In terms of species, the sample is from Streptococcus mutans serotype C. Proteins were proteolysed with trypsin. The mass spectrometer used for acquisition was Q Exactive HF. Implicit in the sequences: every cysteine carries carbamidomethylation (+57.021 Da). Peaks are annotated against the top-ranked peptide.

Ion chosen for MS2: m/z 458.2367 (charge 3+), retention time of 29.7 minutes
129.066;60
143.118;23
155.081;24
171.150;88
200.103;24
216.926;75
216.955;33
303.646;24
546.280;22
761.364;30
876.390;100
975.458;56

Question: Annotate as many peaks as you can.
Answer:
546.28,y4
761.36,y6
876.39,y7
975.46,y8
129.07,b2
200.10,b3

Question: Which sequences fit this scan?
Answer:
  AGAVVVDNTSHFR | confident, 99%

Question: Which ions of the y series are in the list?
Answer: y4, y6, y7 and y8.